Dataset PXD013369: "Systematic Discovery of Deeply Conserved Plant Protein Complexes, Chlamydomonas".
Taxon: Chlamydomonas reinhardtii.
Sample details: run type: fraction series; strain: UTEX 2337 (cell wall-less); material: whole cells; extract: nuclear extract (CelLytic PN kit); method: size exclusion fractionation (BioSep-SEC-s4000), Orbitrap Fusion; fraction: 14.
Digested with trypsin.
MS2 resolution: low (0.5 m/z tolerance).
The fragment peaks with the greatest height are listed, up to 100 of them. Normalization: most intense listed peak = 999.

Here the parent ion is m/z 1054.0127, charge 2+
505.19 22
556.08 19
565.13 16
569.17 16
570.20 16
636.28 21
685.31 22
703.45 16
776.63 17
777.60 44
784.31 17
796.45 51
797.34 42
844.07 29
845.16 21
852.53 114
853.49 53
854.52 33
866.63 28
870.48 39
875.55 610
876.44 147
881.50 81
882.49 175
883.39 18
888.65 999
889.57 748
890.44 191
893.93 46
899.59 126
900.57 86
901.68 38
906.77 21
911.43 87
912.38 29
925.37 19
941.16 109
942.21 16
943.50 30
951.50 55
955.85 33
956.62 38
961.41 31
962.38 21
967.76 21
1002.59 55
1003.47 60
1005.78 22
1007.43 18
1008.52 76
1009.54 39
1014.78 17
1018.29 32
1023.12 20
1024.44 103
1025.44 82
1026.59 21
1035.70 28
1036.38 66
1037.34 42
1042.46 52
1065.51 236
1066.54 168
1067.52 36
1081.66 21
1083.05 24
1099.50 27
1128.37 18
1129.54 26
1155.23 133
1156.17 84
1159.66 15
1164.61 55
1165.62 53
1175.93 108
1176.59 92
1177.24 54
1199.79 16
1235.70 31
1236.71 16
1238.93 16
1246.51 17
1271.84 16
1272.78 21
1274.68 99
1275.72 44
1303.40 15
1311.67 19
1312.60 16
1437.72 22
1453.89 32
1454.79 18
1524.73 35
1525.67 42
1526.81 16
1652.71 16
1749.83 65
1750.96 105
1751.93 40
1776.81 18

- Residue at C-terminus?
  K, lysine.

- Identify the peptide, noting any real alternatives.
  GGATAPGAAW[Dioxidation]AVGPDGGLGGGPGPK - probable

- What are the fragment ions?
  875.55: y(20)^2 | 1065.51: y(13) | 1066.54: y(13)+i | 1024.44: b(12)-H2O | 911.43: y(11) | 1025.44: b(12)-H2O+i | 1008.52: y(12) | 1749.83: y(20) | 1164.61: y(14) | 1042.46: b(12) | 796.45: y(10) | 1525.67: y(17)+i | 1009.54: y(12)+i | 1524.73: y(17) | 1453.89: y(16) | 961.41: y(22)^2 | 1235.70: y(15) | 943.50: b(11) | 912.38: y(11)+i | 1099.50: b(13) | 636.28: b(9)-H2O | 1454.79: y(16)+i | 1236.71: y(15)+i